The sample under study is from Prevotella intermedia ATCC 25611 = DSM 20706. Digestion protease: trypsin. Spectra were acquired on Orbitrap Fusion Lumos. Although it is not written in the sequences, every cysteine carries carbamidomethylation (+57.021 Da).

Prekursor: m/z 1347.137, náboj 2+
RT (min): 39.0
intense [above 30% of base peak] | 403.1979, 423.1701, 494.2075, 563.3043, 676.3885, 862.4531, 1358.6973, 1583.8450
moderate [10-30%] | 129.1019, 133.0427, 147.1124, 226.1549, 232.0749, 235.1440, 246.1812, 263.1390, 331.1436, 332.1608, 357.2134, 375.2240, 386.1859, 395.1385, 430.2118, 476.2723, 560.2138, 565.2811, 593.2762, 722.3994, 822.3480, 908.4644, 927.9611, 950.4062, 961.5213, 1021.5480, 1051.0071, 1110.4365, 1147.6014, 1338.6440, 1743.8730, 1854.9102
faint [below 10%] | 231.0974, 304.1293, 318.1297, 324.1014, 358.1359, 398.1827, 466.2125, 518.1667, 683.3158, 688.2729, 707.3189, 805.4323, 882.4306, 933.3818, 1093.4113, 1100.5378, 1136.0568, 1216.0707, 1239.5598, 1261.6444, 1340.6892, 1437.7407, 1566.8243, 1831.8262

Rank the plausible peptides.
- VYCAVNDQCPKPNWVGELSTEVK - 99%

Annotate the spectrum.
147.1124  y1
246.1812  y2
375.2240  y3
476.2723  y4
563.3043  y5
676.3885  y6
805.4323  y7
862.4531  y8
961.5213  y9
1147.6014  y10
1261.6444  y11
1358.6973  y12
1583.8450  y14
1743.8730  y15
1051.0071  y18^2
1100.5378  y19^2
1136.0568  y20^2
1216.0707  y21^2
263.1390  b2
423.1701  b3
494.2075  b4
593.2762  b5
707.3189  b6
822.3480  b7
950.4062  b8
1110.4365  b9
1831.8262  b15
129.1019  y1-18
357.2134  y3-18
1340.6892  y12-18
1566.8243  y14-17
1854.9102  y16-17
927.9611  y16-17^2
933.3818  b8-17
1093.4113  b9-17
235.1440  a2
466.2125  a4
565.2811  a5
226.1549  int. PK
231.0974  int. TE
232.0749  int. CA
318.1297  int. STE
324.1014  int. YC
331.1436  int. CAV
358.1359  int. NDQ
386.1859  int. CPK
395.1385  int. YCA
398.1827  int. PNW
518.1667  int. NDQC
683.3158  int. PNWVGE
722.3994  int. PKPNWV
133.0427  imm. C(cam)

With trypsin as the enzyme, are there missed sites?
None.

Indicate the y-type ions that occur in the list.
y1, y2, y3, y4, y5, y6, y7, y8, y9, y10, y11, y12, y14, y15, y18, y19, y20 and y21.

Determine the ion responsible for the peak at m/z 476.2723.
The signal at m/z 476.2723 is annotated y4: the last 4 residues (TEVK), charge 1+.